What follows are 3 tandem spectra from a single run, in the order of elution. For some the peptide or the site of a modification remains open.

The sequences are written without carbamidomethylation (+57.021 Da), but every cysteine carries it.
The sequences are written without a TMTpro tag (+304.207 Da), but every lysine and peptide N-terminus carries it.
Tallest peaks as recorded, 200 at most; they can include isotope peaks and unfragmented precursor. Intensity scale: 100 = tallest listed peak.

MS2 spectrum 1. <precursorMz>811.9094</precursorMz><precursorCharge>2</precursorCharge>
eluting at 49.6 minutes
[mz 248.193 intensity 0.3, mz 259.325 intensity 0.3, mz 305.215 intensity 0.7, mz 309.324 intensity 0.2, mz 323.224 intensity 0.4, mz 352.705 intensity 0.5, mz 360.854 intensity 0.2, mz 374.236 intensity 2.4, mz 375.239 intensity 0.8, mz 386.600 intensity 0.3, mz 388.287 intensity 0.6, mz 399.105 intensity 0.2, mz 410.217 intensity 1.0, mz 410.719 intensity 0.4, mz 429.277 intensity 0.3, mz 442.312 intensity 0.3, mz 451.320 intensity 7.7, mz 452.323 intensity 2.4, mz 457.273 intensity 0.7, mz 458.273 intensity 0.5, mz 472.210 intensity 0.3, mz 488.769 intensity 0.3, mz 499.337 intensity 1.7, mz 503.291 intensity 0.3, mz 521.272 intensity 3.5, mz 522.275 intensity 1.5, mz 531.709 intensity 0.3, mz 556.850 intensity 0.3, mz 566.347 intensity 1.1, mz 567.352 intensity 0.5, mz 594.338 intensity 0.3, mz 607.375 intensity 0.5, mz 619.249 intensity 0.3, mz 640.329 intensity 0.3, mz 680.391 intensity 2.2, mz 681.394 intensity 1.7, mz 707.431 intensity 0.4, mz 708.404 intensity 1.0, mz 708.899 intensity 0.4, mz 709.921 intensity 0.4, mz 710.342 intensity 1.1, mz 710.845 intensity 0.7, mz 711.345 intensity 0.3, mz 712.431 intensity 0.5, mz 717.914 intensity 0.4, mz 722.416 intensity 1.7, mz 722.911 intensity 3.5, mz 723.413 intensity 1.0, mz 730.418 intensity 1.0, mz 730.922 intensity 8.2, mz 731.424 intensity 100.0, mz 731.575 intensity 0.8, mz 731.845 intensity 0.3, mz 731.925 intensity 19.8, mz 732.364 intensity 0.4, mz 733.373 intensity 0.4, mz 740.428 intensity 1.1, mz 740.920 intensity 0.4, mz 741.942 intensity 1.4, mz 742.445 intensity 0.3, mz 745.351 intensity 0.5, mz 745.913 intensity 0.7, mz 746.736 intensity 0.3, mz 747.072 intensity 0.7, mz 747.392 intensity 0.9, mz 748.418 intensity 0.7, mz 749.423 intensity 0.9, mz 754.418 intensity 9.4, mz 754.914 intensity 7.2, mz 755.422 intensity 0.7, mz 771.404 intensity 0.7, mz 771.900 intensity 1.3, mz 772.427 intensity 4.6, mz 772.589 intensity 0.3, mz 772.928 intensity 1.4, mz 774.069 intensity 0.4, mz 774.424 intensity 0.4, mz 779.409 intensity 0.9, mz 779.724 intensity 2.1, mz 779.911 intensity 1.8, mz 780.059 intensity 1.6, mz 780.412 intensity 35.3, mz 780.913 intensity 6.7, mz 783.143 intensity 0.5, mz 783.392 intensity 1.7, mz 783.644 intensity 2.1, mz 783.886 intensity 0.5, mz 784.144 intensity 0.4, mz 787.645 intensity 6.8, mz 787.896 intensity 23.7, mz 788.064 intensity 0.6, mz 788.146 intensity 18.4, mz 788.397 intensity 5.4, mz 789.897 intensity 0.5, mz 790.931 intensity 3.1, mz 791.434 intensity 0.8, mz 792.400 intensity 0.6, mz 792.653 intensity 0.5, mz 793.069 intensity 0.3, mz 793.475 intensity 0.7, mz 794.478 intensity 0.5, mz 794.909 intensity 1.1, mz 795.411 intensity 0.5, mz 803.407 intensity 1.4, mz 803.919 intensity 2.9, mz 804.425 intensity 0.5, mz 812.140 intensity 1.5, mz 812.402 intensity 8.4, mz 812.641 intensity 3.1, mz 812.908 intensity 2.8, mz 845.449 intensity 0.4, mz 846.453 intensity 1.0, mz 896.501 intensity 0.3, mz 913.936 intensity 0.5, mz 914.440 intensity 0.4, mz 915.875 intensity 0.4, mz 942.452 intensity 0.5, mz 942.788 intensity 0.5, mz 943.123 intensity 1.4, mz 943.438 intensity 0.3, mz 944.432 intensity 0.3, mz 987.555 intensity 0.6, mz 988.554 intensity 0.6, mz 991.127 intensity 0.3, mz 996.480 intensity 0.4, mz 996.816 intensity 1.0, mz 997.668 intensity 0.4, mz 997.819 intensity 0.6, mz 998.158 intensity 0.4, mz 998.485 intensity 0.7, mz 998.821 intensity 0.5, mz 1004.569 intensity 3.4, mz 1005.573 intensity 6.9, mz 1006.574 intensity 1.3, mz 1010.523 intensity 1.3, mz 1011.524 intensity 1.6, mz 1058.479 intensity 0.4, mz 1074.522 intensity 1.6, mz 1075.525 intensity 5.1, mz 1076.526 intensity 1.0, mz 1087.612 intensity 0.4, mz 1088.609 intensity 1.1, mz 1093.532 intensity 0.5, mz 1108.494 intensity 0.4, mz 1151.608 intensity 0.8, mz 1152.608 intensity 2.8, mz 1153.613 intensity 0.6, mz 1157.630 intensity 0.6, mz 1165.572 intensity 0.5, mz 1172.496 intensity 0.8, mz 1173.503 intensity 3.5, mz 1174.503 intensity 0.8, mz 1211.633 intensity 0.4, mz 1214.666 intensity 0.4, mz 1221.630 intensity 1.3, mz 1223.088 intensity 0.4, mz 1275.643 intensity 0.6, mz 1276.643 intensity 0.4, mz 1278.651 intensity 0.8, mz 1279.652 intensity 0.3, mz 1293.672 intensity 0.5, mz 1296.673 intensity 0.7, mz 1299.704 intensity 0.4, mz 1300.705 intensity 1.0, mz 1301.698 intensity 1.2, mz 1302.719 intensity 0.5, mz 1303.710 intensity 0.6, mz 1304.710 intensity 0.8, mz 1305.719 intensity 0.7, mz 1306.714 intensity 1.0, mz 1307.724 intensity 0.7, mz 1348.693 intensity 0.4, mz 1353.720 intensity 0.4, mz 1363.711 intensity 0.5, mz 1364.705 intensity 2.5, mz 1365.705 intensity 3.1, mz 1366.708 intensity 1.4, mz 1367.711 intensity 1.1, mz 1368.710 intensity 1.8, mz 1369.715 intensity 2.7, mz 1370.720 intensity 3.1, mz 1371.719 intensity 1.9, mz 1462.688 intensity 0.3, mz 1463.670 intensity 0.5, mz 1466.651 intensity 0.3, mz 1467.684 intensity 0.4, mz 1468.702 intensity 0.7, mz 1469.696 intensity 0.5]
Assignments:
ion	m/z
intact tag	305.215
y(1)	451.320
y(1) iso1	452.323
b(1)	472.210
b(2)-98	521.272
b(2)-98 iso1	522.275
y(2)	566.347
y(2) iso1	567.352
b(2)	619.249
y(3)	680.391
y(3) iso1	681.394
b(4)-98	732.364
parent-64^2	779.911
y(4)	793.475
y(4) iso1	794.478
parent-17^2	803.407
b(5)-98	845.449
b(5)	943.438
y(6)-17	987.555
y(6)-17 iso1	988.554
y(6)	1004.569
b(7)-98	1074.522
y(7)-64	1087.612
b(7)-64	1108.494
y(7)	1151.608
b(7)	1172.496
Shortlist: {"S(ph)M(ox)PNINDK": "very likely, 90%"}

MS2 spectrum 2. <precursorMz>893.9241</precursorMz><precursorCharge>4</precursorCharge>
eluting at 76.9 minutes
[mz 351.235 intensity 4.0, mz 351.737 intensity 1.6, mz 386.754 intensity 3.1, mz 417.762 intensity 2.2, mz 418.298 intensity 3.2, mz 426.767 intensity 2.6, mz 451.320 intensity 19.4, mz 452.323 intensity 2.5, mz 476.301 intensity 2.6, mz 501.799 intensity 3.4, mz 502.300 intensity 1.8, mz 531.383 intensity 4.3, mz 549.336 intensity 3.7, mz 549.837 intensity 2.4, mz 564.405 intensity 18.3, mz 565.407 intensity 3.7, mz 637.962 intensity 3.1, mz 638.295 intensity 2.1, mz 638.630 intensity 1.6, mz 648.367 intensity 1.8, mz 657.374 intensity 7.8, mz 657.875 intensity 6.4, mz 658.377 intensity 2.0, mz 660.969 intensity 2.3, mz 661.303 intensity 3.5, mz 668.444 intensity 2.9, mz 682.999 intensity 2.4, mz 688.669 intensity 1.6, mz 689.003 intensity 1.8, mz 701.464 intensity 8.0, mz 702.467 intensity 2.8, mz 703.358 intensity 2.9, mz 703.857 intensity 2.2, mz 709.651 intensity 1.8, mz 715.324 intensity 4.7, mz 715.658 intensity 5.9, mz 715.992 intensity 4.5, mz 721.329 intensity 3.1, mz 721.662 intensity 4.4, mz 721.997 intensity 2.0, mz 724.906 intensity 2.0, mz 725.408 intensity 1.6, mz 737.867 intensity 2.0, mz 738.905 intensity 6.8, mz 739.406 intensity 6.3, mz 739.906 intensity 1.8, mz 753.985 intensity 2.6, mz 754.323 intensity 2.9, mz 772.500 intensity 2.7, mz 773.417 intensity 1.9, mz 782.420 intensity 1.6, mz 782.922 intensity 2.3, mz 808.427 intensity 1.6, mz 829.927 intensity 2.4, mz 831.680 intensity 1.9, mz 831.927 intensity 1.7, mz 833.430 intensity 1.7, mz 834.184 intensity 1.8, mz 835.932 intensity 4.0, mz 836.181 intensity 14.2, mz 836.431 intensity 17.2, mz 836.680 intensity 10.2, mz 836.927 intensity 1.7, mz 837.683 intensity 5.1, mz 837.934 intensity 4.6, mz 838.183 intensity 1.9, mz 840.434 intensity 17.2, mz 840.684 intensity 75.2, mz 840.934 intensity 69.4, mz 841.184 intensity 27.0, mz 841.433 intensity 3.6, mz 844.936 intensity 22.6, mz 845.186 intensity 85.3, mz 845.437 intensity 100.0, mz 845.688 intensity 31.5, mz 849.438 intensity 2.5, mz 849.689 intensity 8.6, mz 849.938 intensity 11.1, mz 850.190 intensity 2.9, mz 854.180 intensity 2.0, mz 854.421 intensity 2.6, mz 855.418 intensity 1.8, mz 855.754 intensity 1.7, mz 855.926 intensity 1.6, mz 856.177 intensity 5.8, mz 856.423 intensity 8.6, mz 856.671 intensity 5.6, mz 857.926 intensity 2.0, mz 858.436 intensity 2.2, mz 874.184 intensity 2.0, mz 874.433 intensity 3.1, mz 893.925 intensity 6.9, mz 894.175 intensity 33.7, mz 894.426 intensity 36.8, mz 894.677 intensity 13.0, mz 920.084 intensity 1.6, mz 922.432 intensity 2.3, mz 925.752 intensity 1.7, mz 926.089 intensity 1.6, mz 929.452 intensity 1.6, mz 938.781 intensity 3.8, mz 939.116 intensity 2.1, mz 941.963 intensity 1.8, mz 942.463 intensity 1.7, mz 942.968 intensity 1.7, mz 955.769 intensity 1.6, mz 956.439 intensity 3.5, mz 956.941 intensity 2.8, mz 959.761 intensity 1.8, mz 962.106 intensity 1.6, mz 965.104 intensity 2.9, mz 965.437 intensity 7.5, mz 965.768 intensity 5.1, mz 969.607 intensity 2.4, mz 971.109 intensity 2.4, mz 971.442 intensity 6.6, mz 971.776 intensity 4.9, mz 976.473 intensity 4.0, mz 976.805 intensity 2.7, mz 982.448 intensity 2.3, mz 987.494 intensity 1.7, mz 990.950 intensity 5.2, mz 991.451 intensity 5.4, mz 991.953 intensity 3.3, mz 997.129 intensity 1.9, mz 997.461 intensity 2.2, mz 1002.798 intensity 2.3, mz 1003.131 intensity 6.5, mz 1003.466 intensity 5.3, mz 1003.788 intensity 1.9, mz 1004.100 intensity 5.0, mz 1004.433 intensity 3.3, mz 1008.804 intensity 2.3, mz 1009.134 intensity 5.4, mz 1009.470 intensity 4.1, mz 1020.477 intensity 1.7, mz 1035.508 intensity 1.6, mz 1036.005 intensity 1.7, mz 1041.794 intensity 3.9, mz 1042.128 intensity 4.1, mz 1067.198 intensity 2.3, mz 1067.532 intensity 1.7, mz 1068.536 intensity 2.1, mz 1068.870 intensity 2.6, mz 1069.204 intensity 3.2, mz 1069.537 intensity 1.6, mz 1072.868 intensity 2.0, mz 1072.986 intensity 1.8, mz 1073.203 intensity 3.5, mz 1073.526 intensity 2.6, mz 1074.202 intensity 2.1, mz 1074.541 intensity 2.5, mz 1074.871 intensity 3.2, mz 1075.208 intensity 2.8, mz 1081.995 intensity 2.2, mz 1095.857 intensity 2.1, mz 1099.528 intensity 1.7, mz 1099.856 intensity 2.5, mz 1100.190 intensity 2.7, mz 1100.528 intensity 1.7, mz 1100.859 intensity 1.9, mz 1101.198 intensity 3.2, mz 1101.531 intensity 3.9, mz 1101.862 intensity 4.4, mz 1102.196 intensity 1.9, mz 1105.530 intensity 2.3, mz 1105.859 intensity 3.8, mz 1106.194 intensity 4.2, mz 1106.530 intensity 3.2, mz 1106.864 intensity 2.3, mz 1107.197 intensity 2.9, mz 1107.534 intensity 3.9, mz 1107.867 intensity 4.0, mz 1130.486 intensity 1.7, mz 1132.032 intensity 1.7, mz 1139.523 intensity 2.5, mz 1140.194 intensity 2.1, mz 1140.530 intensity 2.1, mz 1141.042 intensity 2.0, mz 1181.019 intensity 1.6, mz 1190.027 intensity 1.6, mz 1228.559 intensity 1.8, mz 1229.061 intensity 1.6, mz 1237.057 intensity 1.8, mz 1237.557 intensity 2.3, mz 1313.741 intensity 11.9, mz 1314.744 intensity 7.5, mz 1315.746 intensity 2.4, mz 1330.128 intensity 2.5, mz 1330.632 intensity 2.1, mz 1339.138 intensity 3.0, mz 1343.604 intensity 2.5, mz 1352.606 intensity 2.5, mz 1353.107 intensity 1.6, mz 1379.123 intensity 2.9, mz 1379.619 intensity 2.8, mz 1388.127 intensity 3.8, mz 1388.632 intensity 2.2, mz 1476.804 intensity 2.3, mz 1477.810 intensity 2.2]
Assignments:
ion	m/z
y(3)^2	351.235
y(3)^2 iso1	351.737
y(4)^2	386.754
b(1)	418.298
b(5)-18^2	426.767
y(1)	451.320
y(1) iso1	452.323
b(6)-18^2	476.301
y(6)^2	501.799
y(6)^2 iso1	502.300
b(2)	531.383
b(7)^2	549.336
b(7)^2 iso1	549.837
y(2)	564.405
y(2) iso1	565.407
b(9)-18^2	648.367
b(9)^2	657.374
b(9)^2 iso1	657.875
b(9)^2 iso2	658.377
b(3)	668.444
y(3)	701.464
y(3) iso1	702.467
y(9)^2	703.358
y(9)^2 iso1	703.857
y(10)-98^2	737.867
b(10)^2	738.905
b(10)^2 iso1	739.406
b(10)^2 iso2	739.906
y(15)^3	753.985
y(15)^3 iso1	754.323
y(4)	772.500
b(11)-98^2	773.417
parent^4	893.925
y(13)-18^2	956.439
y(13)-18^2 iso1	956.941
y(13)^2	965.437
b(6)	969.607
b(15)-98^2	1035.508
b(15)-98^2 iso1	1036.005
y(15)^2	1130.486
b(18)-98^2	1237.057
b(18)-98^2 iso1	1237.557
b(9)	1313.741
b(9) iso1	1314.744
b(9) iso2	1315.746
b(10)	1476.804
b(10) iso1	1477.810
Shortlist: {"ILHTTVQTDYS(ph)SNRS(ph)NCETEAHLK": "toss-up, 55%", "ILHTTVQTDYSS(ph)NRS(ph)NCETEAHLK": "long shot, 30%", "ILHTTVQTDYS(ph)S(ph)NRSNCETEAHLK": "long shot, 5%"}
The peaks do not settle the modification site.

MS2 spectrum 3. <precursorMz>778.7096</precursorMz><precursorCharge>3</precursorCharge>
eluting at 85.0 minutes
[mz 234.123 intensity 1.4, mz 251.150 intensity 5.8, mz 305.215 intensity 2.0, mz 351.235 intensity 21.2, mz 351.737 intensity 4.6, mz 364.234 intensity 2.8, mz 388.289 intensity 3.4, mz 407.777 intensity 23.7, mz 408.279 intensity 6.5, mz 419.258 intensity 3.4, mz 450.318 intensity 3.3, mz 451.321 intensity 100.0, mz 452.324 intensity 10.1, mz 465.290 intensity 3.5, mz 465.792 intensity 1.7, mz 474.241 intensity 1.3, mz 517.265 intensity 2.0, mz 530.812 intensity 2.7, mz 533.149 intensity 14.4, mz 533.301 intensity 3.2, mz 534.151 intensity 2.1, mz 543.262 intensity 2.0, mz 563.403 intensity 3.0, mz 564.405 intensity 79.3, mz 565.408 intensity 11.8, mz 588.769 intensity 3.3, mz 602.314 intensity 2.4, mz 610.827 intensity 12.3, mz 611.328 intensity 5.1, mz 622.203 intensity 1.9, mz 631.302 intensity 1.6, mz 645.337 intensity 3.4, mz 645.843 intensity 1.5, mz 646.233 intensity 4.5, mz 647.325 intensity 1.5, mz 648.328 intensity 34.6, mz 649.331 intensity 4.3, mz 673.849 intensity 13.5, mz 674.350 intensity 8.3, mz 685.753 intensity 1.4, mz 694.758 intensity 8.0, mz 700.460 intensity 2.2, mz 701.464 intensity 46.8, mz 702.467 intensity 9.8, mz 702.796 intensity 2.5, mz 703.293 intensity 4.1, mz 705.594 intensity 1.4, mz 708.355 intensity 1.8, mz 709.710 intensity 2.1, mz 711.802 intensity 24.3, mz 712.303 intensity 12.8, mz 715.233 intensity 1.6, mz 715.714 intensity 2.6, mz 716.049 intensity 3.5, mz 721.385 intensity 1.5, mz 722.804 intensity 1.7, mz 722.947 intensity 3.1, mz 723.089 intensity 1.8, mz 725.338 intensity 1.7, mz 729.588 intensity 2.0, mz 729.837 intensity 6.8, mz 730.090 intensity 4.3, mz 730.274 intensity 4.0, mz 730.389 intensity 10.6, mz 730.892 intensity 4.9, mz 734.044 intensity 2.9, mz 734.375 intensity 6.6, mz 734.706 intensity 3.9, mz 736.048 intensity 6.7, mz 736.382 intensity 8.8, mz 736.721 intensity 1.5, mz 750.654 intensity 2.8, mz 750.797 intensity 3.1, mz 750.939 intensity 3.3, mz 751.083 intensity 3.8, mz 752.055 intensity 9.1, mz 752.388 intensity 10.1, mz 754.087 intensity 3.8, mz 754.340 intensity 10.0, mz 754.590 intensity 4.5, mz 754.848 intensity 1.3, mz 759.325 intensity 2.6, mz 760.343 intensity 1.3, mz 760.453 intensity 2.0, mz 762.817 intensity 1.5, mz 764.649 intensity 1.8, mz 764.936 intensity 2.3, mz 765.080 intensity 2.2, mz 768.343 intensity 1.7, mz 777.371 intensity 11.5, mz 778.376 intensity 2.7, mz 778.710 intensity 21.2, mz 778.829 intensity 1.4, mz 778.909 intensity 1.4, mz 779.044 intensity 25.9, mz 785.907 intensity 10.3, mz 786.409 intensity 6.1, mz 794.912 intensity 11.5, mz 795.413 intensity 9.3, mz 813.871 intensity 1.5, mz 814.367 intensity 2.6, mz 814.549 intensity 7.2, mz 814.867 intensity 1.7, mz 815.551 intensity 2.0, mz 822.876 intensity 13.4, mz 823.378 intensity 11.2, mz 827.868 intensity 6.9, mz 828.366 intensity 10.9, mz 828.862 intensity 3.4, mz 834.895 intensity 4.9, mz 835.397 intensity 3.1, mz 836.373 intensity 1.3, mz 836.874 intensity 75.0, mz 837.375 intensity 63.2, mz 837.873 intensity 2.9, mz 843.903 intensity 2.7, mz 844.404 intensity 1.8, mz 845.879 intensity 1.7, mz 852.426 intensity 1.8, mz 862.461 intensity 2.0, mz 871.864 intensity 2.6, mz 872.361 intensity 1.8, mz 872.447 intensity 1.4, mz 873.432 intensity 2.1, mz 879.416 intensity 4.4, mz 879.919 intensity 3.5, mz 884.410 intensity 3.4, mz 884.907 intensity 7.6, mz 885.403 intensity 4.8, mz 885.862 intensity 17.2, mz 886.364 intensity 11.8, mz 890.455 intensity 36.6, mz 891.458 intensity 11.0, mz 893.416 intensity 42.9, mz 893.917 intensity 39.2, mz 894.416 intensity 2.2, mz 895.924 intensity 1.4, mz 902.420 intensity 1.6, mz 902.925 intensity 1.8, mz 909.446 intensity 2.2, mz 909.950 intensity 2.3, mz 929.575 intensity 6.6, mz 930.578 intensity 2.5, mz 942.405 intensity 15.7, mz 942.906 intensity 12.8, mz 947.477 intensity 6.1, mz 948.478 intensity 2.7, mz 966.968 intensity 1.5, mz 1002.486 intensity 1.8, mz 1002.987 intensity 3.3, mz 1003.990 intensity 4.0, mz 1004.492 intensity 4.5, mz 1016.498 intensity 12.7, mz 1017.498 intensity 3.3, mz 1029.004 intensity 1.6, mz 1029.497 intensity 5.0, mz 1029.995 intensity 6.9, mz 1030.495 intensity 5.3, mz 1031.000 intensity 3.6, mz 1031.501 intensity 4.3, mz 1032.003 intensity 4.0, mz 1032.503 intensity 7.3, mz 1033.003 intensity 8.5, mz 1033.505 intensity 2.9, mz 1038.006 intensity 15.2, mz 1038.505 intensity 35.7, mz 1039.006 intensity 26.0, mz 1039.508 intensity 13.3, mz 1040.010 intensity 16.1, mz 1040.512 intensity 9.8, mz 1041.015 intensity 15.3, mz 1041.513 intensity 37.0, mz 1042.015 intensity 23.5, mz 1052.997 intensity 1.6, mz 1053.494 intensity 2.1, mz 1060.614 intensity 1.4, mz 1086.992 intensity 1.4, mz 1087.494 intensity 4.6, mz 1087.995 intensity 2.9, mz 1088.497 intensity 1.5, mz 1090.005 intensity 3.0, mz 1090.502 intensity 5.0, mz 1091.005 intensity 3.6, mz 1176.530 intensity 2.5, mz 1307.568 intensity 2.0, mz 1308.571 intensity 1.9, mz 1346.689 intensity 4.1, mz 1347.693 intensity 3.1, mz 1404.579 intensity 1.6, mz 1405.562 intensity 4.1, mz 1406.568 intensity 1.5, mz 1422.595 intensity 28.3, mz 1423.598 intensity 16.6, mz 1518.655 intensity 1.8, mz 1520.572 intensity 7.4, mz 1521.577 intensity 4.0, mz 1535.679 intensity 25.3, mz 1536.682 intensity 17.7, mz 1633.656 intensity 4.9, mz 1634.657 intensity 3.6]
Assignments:
ion	m/z
internal IH	251.150
intact tag	305.215
y(3)^2	351.235
y(3)^2 iso1	351.737
internal IHI	364.234
y(4)^2	407.777
y(4)^2 iso1	408.279
b(1)	419.258
y(1)	451.321
y(1) iso1	452.324
y(5)^2	465.290
y(5)^2 iso1	465.792
y(6)^2	530.812
b(2)	533.301
y(2)	564.405
y(2) iso1	565.408
y(7)-17^2	602.314
y(7)^2	610.827
y(7)^2 iso1	611.328
b(3)-17	631.302
y(8)-98^2	645.337
y(8)-98^2 iso1	645.843
b(3)	648.328
b(3) iso1	649.331
y(9)-98^2	673.849
y(9)-98^2 iso1	674.350
y(3)	701.464
y(3) iso1	702.467
y(10)-98^2	730.389
y(10)-98^2 iso1	730.892
b(4)-17	760.343
parent^3	778.710
parent^3 iso1	779.044
y(11)-98^2	794.912
y(11)-98^2 iso1	795.413
y(4)	814.549
y(4) iso1	815.551
y(11)-18^2	834.895
y(11)-18^2 iso1	835.397
b(12)-98^2	836.874
b(12)-98^2 iso1	837.375
b(12)-98^2 iso2	837.873
y(11)^2	843.903
y(11)^2 iso1	844.404
y(12)-98^2	852.426
a(5)	862.461
b(5)-18	872.447
b(5)-17	873.432
b(12)^2	885.862
b(12)^2 iso1	886.364
b(5)	890.455
b(5) iso1	891.458
b(13)-98^2	893.416
b(13)-98^2 iso1	893.917
b(13)-98^2 iso2	894.416
y(13)-98^2	909.446
y(13)-98^2 iso1	909.950
y(5)	929.575
y(5) iso1	930.578
b(13)^2	942.405
b(13)^2 iso1	942.906
b(6)	947.477
b(6) iso1	948.478
b(7)-98	1016.498
b(7)-98 iso1	1017.498
y(6)	1060.614
b(8)-98	1176.530
b(9)-98	1307.568
b(9)-98 iso1	1308.571
y(9)-98	1346.689
y(9)-98 iso1	1347.693
b(10)-98	1422.595
b(10)-98 iso1	1423.598
b(10)	1520.572
b(10) iso1	1521.577
b(11)-98	1535.679
b(11)-98 iso1	1536.682
b(11)	1633.656
b(11) iso1	1634.657
Shortlist: {"NNDEIGS(ph)CMDIHIK": "near certain, 99%"}

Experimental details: Sample source (organism): Plasmodium falciparum 3D7. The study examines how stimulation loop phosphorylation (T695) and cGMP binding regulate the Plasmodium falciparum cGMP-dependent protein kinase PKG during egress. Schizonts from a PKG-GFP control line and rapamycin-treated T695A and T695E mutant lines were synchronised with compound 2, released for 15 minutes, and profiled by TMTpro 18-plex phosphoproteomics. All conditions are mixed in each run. Sample details: strain: 3D7; material: schizonts; treatment: compound 2 for 2 h then washout for 15 min; extract: phosphopeptides (SMOAC TiO2 and Fe-NTA), high pH reversed-phase fraction; tmt mix: PKG-GFP control, pkg T695A and pkg T695E lines (rapamycin treated), 3 biological x 2 technical replicates; fraction: 4. Digestion: trypsin. Instrument = Orbitrap Eclipse; fragmentation = CID.